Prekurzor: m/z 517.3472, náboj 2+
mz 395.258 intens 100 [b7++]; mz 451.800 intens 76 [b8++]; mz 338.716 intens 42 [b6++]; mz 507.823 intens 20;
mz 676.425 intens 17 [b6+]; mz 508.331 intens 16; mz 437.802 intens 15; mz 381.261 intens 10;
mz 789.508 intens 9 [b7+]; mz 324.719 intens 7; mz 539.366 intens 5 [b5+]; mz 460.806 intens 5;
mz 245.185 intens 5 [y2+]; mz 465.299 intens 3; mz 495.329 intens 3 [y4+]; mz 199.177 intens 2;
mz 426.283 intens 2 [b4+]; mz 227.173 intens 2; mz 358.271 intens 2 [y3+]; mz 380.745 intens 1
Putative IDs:
- VRAVLHLLL: high
Calculated mass: 1032.6808 Da | Share of listed intensity explained: 76% | Cleavages seen: 5 of 8 | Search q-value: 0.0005 | Source protein: Cytochrome b-245 light chain (CYBA, P13498) | Location: 89-97 | Neutral mass: 1032.680 Da

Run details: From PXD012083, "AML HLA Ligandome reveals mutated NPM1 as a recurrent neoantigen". Material from Homo sapiens was analysed. Recorded for this sample: material: peripheral blood mononuclear cells; clinical group: acute myeloid leukemia; extract: HLA-bound peptides (immunoprecipitation). No protease was added before measurement. Fragmentation by CID.